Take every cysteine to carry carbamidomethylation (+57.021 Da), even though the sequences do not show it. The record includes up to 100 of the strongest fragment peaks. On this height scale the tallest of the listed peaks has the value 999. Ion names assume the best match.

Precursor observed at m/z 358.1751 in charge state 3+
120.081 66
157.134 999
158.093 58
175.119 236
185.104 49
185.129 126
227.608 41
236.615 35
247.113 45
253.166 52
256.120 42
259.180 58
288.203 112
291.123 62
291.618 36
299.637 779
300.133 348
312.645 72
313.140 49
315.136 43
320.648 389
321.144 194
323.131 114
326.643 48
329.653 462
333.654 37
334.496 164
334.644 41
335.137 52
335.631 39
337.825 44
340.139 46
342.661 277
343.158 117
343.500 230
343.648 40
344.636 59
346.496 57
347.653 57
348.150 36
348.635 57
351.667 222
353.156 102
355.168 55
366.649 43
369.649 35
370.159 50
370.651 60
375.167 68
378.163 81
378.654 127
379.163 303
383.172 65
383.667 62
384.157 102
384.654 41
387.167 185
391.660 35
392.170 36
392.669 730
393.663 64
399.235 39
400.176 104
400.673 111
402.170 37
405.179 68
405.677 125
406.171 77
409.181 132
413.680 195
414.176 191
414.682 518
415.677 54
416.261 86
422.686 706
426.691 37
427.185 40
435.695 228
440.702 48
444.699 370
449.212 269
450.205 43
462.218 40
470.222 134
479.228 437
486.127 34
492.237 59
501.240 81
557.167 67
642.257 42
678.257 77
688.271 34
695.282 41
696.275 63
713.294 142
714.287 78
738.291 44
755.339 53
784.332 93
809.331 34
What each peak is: 175.119 (y_1) | 288.203 (y_2) | 416.261 (y_3) | 409.181 (y_6²⁺) | 444.699 (y_7²⁺) | 501.240 (y_8²⁺) | 334.496 (y_8³⁺) | 185.129 (b_2) | 158.093 (y_1-NH3) | 399.235 (y_3-NH3) | 400.176 (y_6-H2O²⁺) | 435.695 (y_7-H2O²⁺) | 492.237 (y_8-H2O²⁺) | 157.134 (a_2) | 120.081 (imm(F))
Candidate sequences:
1. AIADFTQIR with a calcium ion in place of two protons (+37.947 Da); the site is not settled (90%)

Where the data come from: Derived from Moorella thermoacetica ATCC 39073. Enzyme: trypsin. Instrument and fragmentation method: Orbitrap Fusion Lumos, HCD.